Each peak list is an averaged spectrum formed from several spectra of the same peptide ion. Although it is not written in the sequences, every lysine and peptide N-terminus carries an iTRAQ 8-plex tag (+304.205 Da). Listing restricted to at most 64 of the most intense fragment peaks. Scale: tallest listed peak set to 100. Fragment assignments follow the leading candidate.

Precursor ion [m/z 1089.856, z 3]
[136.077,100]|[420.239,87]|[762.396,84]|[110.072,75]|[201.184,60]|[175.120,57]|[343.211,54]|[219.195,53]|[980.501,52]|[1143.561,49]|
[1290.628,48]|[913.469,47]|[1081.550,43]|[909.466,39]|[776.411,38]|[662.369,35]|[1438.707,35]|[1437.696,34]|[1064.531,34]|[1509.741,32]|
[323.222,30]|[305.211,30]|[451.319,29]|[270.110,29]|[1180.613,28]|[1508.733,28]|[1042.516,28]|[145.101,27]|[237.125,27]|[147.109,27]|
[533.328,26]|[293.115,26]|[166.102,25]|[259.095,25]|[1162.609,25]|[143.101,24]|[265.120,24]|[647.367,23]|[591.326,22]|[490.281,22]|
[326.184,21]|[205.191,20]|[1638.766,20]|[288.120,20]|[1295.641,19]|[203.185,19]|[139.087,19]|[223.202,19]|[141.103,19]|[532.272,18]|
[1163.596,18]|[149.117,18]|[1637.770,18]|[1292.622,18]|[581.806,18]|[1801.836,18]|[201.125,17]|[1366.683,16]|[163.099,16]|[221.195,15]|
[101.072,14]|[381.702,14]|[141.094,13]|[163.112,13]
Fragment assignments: 110.072 -> Imm-H; 136.077 -> Imm-Y; 175.120 -> y1+; 201.125 -> internal-TV; 237.125 -> internal-TY-CO; 265.120 -> internal-TY; 270.110 -> internal-N[+0.9840]AT-H2O; 288.120 -> internal-N[+0.9840]AT; 293.115 -> internal-YE; 305.211 -> cleaved tag; 326.184 -> y3-NH3+; 343.211 -> y3+; 420.239 -> b1+; 490.281 -> y4+; 533.328 -> b2+; 591.326 -> y5+; 647.367 -> b3+; 662.369 -> y6+; 762.396 -> b4+; 776.411 -> y7+; 909.466 -> b5+; 913.469 -> y8+; 980.501 -> b6+; 1042.516 -> y9+; 1064.531 -> b7-NH3+; 1081.550 -> b7+; 1143.561 -> y10+; 1162.609 -> b8-H2O+; 1163.596 -> b8-NH3+; 1180.613 -> b8+; 1290.628 -> y11+; 1295.641 -> b9+; 1366.683 -> b10+; 1437.696 -> y12+; 1438.707 -> y12+ iso1; 1508.733 -> y13+; 1509.741 -> y13+ iso1; 1637.770 -> y14+; 1638.766 -> y14+ iso1
Top hit: DLNDFATVN[+0.9840]ATYEAFFTEHNATFPAR
Match probability: 0.99
Other possibilities: none
PTMs: deamidation on N9 | Elemental formula: C141[13C]7H211N36[15N]O47 | Explained intensity: 72% | Bonds covered: 23 of 25 | Residues the ladder does not order: T11-Y12, P24-A25

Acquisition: The specimen is from Escherichia coli. MS/MS fragmentation: HCD.